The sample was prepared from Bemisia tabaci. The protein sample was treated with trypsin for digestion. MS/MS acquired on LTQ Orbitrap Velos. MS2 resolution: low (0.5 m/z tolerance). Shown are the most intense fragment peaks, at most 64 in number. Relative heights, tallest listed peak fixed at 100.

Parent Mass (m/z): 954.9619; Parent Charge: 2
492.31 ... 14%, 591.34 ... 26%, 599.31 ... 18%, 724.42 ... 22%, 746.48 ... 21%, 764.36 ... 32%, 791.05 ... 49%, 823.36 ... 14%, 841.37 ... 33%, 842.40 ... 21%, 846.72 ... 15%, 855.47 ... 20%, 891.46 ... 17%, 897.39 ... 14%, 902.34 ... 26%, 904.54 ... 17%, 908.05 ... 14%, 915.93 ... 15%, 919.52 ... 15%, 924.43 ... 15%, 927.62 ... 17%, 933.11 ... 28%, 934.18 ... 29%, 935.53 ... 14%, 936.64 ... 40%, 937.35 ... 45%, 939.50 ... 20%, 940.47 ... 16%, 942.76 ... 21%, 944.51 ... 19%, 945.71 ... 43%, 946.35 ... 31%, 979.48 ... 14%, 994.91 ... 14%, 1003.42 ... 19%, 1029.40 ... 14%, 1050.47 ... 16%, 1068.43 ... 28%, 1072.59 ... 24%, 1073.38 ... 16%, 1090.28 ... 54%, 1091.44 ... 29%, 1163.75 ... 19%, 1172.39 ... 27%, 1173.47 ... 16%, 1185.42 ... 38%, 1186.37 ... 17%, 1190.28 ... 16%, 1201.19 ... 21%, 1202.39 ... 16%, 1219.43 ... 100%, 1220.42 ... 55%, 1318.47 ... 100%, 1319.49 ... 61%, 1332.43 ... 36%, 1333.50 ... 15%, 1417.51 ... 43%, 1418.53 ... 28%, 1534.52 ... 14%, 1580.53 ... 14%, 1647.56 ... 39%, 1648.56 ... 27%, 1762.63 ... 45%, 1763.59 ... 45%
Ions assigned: 823.36 [y7] | 1068.43 [y10] | 1219.43 [y11] | 1318.47 [y12] | 1417.51 [y13] | 1580.53 [y14] | 791.05 [y14²⁺] | 855.47 [y15²⁺] | 919.52 [y17²⁺] | 841.37 [b8] | 1029.40 [b10] | 1185.42 [b12] | 1332.43 [b13] | 1534.52 [b15] | 1647.56 [b16] | 1762.63 [b17] | 945.71 [prec-H2O²⁺] | 842.40 [b8 M+1] | 1186.37 [b12 M+1] | 1220.42 [y11 M+1] | 1319.49 [y12 M+1] | 1333.50 [b13 M+1] | 1418.53 [y13 M+1] | 1648.56 [b16 M+1] | 1763.59 [b17 M+1]
Peptide call: AGAEYVVESTGVFTTIDK plus a sodium ion in place of a proton (+21.982 Da), site not determined (90%)
Source protein: Glyceraldehyde-3-phosphate dehydrogenase (BEMITA_LOCUS8177, M9V879); Residues: 87-104; Taxon: Bemisia tabaci